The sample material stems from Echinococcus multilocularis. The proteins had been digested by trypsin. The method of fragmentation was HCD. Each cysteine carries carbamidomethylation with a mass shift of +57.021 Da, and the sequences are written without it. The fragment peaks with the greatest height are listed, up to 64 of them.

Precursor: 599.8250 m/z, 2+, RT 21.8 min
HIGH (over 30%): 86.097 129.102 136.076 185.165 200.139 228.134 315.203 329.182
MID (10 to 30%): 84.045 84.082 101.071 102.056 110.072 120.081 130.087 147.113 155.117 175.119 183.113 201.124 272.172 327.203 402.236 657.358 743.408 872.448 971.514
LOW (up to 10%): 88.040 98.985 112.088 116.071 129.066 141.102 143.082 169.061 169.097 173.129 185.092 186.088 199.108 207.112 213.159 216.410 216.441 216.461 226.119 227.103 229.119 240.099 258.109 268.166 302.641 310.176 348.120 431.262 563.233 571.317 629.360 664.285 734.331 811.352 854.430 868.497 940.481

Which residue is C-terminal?
K = lysine.

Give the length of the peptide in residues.
A total of 12 residues.

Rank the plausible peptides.
NLVENGGLSPAK
Reliability: almost certain
Alternatives: -

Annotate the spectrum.
y1 (147.113), y3 (315.203), y4 (402.236), y7 (629.360), y8 (743.408), y9 (872.448), y10 (971.514), b2 (228.134), b3 (327.203), y1-H2O (129.102), y1-NH3 (130.087), y2-NH3 (201.124), y9-H2O (854.430), b3-NH3 (310.176), a2 (200.139), int PA-CO (141.102), int PA (169.097), int SP (185.092), int LV-CO (185.165), int LV (213.159), int VE (229.119), imm E-H2O (84.045), imm K-NH3 (84.082), imm L/I (86.097), imm E (102.056)

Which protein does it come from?
Mitochondrial ribosomal protein s35 (EmuJ_001146500, A0A068YNF7), residues 103 to 114.

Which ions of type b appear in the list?
b2 and b3.

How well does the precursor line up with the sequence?
Theory gives m/z 599.8250; the error is then +0.1 ppm.

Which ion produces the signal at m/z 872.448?
The m/z 872.448 peak is y9, meaning the last 9 residues (ENGGLSPAK), charge 1+.